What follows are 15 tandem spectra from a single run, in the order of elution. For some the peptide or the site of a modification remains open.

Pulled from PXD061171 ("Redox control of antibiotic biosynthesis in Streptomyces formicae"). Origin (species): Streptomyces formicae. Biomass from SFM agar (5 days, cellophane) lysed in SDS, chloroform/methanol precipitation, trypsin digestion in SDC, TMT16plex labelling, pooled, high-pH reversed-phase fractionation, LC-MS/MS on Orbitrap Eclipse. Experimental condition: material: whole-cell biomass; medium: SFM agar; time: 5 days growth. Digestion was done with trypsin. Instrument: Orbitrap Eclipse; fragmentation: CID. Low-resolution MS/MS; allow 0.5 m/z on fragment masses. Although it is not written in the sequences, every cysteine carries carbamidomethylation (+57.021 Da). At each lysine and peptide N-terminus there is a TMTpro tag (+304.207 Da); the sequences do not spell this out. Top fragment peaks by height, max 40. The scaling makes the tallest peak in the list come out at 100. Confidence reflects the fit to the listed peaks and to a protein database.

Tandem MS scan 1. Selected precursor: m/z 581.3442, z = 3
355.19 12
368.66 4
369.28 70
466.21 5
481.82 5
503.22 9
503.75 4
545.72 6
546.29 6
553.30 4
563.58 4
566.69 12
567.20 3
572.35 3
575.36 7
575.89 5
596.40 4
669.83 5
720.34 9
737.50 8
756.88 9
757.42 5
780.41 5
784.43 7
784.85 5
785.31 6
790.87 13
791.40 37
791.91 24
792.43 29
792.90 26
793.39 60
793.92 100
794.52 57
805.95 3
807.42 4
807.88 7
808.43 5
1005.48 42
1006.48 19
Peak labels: 780.41 (y_7), 1005.48 (y_9), 503.22 (y_9++), 737.50 (b_1), 369.28 (b_1++), 481.82 (b_3++), 596.40 (b_6++), 669.83 (b_7++), 720.34 (b_8++), 784.43 (b_9++), 1006.48 (y_9 iso1)
Best candidate: KPQGATFTQR, 99%

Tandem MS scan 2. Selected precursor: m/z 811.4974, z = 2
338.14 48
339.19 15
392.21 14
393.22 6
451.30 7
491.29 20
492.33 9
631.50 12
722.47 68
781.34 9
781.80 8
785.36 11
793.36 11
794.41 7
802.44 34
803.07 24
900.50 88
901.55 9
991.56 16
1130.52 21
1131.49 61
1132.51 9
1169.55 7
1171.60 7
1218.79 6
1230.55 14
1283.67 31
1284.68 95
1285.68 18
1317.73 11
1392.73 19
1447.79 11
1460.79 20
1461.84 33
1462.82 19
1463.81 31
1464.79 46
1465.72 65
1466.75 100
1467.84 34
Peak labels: 451.30 (y_1), 722.47 (y_4), 991.56 (y_7), 1218.79 (y_9), 631.50 (b_3), 785.36 (b_5), 900.50 (b_6), 1171.60 (b_9), 1130.52 (y_8-NH3), 802.44 (p-H2O++), 901.55 (b_6 iso1)
Best candidate: VARPGDLSAK, 99%

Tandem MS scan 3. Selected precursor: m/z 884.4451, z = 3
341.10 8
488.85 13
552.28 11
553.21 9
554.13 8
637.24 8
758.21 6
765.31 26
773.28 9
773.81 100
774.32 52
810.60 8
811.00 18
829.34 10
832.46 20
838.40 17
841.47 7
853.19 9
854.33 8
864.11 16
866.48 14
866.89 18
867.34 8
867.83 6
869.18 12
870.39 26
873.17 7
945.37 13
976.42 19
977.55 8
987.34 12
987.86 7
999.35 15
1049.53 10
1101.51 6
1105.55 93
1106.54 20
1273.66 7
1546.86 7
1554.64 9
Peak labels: 637.24 (y_3), 1049.53 (y_7), 1546.86 (y_13), 774.32 (y_13++), 838.40 (y_14++), 945.37 (y_16++), 976.42 (b_6), 488.85 (b_6++), 1105.55 (b_7), 1273.66 (b_9), 773.28 (b_12++), 829.34 (y_14-H2O++), 841.47 (b_14-H2O++), 977.55 (b_6 iso1)
Best candidate: GQCLNVEPAGNTGPADEGEK, 90%

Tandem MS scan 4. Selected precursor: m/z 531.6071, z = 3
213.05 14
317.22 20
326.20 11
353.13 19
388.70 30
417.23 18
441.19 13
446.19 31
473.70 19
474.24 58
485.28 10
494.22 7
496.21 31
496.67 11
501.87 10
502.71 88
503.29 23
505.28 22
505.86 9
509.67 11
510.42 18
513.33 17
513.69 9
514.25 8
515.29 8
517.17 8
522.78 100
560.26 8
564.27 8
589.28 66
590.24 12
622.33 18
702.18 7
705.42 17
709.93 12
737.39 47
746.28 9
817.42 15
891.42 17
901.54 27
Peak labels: 417.23 (y_3), 474.24 (y_4), 589.28 (y_5), 702.18 (y_6), 817.42 (y_7), 509.67 (y_9++), 705.42 (b_4), 388.70 (b_5++), 891.42 (b_6), 446.19 (b_6++), 502.71 (b_7++), 560.26 (b_8++), 709.93 (b_11++), 590.24 (y_5 iso1)
Best candidate: AAEEADLDGELR, 99%

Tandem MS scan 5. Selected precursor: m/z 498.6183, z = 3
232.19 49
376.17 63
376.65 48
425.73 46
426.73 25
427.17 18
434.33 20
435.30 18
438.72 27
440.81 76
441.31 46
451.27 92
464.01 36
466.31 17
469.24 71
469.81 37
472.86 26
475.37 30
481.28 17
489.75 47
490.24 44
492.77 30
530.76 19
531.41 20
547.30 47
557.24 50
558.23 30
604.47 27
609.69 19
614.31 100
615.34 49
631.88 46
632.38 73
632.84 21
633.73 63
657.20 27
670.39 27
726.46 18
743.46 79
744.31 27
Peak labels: 232.19 (y_2), 557.24 (y_5), 614.31 (y_6), 376.17 (y_7++), 425.73 (y_8++), 530.76 (y_10++), 434.33 (b_1), 547.30 (b_2), 743.46 (b_4), 440.81 (b_5++), 469.24 (b_6++), 631.88 (b_9++), 492.77 (p-H2O+++), 615.34 (y_6 iso1), 744.31 (b_4 iso1)
Best candidate: ELPVHGPLDGR, 99%

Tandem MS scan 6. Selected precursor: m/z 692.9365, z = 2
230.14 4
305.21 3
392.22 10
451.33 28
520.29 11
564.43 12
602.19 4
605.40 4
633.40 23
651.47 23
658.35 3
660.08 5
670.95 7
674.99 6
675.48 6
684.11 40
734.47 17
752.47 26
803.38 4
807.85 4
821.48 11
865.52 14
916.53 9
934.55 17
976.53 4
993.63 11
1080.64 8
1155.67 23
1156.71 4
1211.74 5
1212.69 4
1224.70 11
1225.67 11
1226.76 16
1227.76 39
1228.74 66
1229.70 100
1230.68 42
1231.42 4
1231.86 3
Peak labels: 451.33 (y_1), 564.43 (y_2), 651.47 (y_3), 752.47 (y_4), 865.52 (y_5), 993.63 (y_6), 392.22 (b_1), 520.29 (b_2), 633.40 (b_3), 734.47 (b_4), 821.48 (b_5), 934.55 (b_6), 976.53 (y_6-NH3), 803.38 (b_5-H2O), 916.53 (b_6-H2O), 605.40 (a_3), 684.11 (p-H2O++)
Best candidate: SQLTSLK, 99%

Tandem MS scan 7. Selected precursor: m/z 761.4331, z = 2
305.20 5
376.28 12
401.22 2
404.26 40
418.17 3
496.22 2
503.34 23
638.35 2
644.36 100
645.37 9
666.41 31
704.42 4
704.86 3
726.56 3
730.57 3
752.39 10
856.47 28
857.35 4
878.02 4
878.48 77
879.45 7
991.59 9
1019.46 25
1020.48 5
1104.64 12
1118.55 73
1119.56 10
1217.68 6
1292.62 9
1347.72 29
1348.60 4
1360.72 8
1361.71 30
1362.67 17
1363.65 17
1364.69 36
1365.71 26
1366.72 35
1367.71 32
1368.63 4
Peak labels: 418.17 (y_4), 644.36 (y_6), 856.47 (y_8), 1019.46 (y_9), 1118.55 (y_10), 404.26 (b_1), 503.34 (b_2), 666.41 (b_3), 878.48 (b_5), 991.59 (b_6), 1104.64 (b_7), 1347.72 (b_10), 401.22 (y_4-NH3), 376.28 (a_1), 638.35 (a_3), 752.39 (p-H2O++), 645.37 (y_6 iso1), 857.35 (y_8 iso1), 879.45 (b_5 iso1), 1020.48 (y_9 iso1), 1119.56 (y_10 iso1), 1348.60 (b_10 iso1)
Best candidate: VVYPDLIGADR, 99%

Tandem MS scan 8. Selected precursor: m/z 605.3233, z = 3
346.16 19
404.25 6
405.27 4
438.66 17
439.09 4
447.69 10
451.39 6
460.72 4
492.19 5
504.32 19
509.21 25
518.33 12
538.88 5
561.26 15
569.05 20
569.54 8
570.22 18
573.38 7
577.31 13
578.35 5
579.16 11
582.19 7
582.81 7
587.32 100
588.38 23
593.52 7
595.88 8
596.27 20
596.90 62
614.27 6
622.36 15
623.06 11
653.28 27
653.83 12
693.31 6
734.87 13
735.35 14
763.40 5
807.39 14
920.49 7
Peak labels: 346.16 (y_3), 509.21 (y_4), 622.36 (y_5), 693.31 (y_6), 807.39 (y_7), 404.25 (y_7++), 920.49 (y_8), 460.72 (y_8++), 504.32 (b_7++), 561.26 (b_8++), 596.90 (b_9++), 653.28 (b_10++), 735.35 (b_11++), 763.40 (b_12++), 492.19 (y_4-NH3)
Best candidate: SLGCTALNALYGNR, 90%

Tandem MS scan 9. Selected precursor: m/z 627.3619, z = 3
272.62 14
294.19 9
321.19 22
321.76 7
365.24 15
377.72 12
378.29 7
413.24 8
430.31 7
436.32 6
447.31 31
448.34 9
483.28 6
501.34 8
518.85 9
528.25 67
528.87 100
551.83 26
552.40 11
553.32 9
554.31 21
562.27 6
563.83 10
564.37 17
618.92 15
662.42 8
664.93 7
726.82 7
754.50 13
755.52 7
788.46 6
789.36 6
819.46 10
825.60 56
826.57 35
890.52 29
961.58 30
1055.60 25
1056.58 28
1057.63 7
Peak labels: 788.46 (y_6), 1055.60 (y_9), 528.25 (y_9++), 563.83 (y_10++), 447.31 (b_2), 321.19 (b_4++), 754.50 (b_5), 377.72 (b_5++), 825.60 (b_6), 961.58 (b_8-H2O), 448.34 (b_2 iso1), 755.52 (b_5 iso1), 826.57 (b_6 iso1)
Best candidate: AAPPLAPGLDITHFR, 90%

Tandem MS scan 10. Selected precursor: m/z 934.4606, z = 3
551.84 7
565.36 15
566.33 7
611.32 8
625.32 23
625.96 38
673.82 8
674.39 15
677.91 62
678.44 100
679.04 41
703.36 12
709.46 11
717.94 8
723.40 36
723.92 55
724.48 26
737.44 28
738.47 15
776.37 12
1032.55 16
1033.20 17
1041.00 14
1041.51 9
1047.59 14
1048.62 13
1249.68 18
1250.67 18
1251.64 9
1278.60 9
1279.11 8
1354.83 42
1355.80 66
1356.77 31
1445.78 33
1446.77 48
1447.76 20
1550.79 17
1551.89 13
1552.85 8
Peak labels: 703.36 (y_7), 717.94 (b_11++), 625.96 (y_12-H2O++), 1041.00 (b_17-H2O++), 1278.60 (b_9 or b_22++)
Best candidate: DVTLTDDLTGVVDDATYGDDAVAR, 60%

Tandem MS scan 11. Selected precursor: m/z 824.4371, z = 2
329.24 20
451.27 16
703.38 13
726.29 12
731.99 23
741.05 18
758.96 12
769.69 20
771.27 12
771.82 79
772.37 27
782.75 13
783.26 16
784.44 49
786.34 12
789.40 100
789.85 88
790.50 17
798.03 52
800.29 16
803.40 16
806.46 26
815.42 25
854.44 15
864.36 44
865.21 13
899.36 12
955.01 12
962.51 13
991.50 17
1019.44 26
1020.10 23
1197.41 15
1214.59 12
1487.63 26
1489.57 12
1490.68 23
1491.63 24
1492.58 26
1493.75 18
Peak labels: 451.27 (y_1), 784.44 (y_3), 899.36 (y_4), 1214.59 (y_6), 864.36 (b_4), 1197.41 (b_6), 815.42 (p-H2O++), 865.21 (b_4 iso1)
Best candidate: EWEDWFK, 90%

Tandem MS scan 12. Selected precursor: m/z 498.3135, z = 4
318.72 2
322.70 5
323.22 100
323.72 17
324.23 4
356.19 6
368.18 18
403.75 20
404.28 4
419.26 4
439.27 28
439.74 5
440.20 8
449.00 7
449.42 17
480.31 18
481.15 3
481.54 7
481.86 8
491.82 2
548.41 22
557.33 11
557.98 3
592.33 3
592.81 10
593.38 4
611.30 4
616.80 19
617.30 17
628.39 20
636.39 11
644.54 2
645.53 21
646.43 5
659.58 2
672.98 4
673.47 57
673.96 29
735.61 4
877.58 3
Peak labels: 548.41 (y_2), 645.53 (y_3), 323.22 (y_3++), 557.33 (y_7++), 592.81 (y_8++), 636.39 (b_3), 735.61 (b_4), 877.58 (b_6), 439.27 (b_6++), 616.80 (b_9++), 673.47 (b_10++), 628.39 (y_9++ or y_3-NH3), 646.43 (y_3 iso1)
Best candidate: LAFVAALQNLPPK, 99%

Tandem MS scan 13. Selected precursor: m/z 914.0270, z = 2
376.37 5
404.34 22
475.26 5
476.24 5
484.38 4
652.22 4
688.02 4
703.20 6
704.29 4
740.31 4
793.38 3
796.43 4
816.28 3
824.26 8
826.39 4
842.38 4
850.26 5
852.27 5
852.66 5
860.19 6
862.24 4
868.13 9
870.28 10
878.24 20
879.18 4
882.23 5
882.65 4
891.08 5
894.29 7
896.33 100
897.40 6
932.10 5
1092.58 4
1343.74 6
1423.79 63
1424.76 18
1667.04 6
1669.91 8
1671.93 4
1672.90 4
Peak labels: 484.38 (y_4), 1092.58 (y_10), 1423.79 (y_13), 404.34 (b_1), 882.65 (b_5), 1343.74 (b_10), 376.37 (a_1), 1424.76 (y_13 iso1)
Best candidate: VPFSFALGGYPVLR, 90%

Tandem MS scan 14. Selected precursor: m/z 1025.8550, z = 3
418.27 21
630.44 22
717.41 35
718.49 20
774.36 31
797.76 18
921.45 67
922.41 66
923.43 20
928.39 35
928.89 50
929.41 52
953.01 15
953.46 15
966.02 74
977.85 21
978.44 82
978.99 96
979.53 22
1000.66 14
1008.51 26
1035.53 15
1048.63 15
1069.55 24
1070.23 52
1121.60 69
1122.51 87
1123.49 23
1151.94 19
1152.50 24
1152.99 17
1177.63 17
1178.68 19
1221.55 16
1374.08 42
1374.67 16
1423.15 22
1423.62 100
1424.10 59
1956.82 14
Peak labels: 774.36 (y_7), 921.45 (y_8), 1121.60 (y_10), 418.27 (b_1), 630.44 (b_3), 717.41 (b_4), 1048.63 (b_7), 1177.63 (b_8), 797.76 (b_12++), 928.89 (b_14++), 978.44 (b_15++), 1151.94 (b_18++), 1423.15 (b_23++), 1122.51 (y_20-H2O++), 1069.55 (b_17-H2O++ or b_17-NH3++), 718.49 (b_4 iso1)
Best candidate: LVLSPYAETDEADFVSLFQDEAVGR, 90%

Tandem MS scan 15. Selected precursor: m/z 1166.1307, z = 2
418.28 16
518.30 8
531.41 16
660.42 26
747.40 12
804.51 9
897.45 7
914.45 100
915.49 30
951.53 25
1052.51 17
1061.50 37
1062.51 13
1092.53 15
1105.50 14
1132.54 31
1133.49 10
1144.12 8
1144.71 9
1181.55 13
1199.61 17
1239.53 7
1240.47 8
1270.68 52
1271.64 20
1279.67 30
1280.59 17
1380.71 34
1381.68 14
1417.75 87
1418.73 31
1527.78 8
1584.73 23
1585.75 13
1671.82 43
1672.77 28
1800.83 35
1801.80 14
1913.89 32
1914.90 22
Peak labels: 518.30 (y_4), 914.45 (y_8), 1061.50 (y_9), 1132.54 (y_10), 1279.67 (y_11), 1380.71 (y_12), 1527.78 (y_13), 1584.73 (y_14), 1671.82 (y_15), 1800.83 (y_16), 1913.89 (y_17), 418.28 (b_1), 660.42 (b_3), 747.40 (b_4), 804.51 (b_5), 951.53 (b_6), 1052.51 (b_7), 1199.61 (b_8), 1270.68 (b_9), 1417.75 (b_10), 897.45 (y_8-NH3), 1181.55 (b_8-H2O), 531.41 (b_2 or y_9++), 915.49 (y_8 iso1), 1062.51 (y_9 iso1), 1133.49 (y_10 iso1), 1271.64 (b_9 iso1), 1280.59 (y_11 iso1), 1381.68 (y_12 iso1), 1418.73 (b_10 iso1), 1585.75 (y_14 iso1), 1672.77 (y_15 iso1), 1801.80 (y_16 iso1), 1914.90 (y_17 iso1)
Best candidate: LLESGFTFAFPGIEETLR, 99%